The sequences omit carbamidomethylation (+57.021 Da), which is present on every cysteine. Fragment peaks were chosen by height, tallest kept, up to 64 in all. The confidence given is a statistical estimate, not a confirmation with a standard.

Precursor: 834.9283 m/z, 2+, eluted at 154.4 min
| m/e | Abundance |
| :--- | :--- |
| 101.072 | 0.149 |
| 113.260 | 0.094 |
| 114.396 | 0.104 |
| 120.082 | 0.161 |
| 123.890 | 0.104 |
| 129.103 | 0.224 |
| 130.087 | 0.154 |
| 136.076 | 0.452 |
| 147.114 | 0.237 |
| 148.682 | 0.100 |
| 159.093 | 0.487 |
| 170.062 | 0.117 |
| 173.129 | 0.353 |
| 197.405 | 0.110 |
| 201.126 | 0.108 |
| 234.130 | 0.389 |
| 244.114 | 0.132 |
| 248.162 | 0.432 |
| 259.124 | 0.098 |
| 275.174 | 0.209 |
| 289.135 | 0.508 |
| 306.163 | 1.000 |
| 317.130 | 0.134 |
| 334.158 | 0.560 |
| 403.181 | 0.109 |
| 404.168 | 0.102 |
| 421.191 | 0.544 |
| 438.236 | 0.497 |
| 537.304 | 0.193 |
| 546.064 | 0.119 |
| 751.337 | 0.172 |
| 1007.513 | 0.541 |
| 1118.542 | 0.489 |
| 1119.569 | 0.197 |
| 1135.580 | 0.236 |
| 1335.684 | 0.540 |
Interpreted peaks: [(101.072, "Imm-Q"), (120.082, "Imm-F"), (129.103, "y1-H2O"), (130.087, "y1-NH3"), (136.076, "Imm-Y"), (147.114, "y1"), (159.093, "Imm-W"), (173.129, "internal SI-CO"), (201.126, "internal SI"), (275.174, "y2"), (306.163, "a2"), (334.158, "b2"), (403.181, "b3-H2O"), (421.191, "b3"), (438.236, "y3"), (537.304, "y4"), (1007.513, "y8"), (1118.542, "y9-NH3"), (1135.580, "y9"), (1335.684, "y11")]
Candidate peptides:
1. WFSIQNN[+0.9840]QLVYQK, probability 0.40
2. WFSIQNNQ[+0.9840]LVYQK, probability 0.30
3. WFSIQN[+0.9840]NQLVYQK, probability 0.25
Protein match: Arf-GAP with coiled-coil, ANK repeat and PH domain-containing protein 2 (ACAP2, Q15057)
Protein positions: 288-300
Measured neutral mass: 1667.842 Da

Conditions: The origin of the sample is Homo sapiens. Digest: trypsin. Fragmentation was done with HCD.